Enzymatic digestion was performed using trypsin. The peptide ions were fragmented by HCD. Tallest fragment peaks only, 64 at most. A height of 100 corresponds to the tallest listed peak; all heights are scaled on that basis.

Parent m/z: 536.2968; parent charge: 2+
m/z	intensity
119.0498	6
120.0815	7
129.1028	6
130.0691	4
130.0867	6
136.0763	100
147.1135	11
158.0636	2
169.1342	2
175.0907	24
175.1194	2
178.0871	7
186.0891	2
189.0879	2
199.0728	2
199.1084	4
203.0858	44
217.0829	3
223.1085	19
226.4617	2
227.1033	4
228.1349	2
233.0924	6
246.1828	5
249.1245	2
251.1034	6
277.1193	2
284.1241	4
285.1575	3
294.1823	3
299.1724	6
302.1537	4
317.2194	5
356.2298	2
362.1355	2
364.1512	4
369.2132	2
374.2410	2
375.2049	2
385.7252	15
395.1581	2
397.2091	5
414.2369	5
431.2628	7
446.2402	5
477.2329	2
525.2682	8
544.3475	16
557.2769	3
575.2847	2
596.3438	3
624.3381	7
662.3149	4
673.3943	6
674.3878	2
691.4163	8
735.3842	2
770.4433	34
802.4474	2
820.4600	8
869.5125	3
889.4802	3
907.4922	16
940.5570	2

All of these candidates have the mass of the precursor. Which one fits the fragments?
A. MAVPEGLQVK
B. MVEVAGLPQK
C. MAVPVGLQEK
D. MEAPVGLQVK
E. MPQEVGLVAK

Candidate A: MAVPEGLQVK. The b and y ions that match come to 11 for A, 2 for B, 8 for C, 5 for D and 3 for E.

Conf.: 98%
Peak annotations:
129.1028  y1-H2O
130.0867  y1-NH3
147.1135  y1
175.0907  a2
203.0858  b2
246.1828  y2
284.1241  int(PEG)
299.1724  int(GLQ)
302.1537  b3
356.2298  y3-H2O
374.2410  y3
385.7252  y7 2+
397.2091  int(AVPE)
525.2682  int(PEGLQ)
544.3475  y5
624.3381  int(PEGLQV)
673.3943  y6
770.4433  y7
869.5125  y8
940.5570  y9
Probable second peptide in the scan: YSEFLNAVK, charge 2, m/z 535.78; its peaks: b2 251.1034, y3 317.2194, y4 431.2628, y6 691.4163, y7 820.4600, y8 907.4922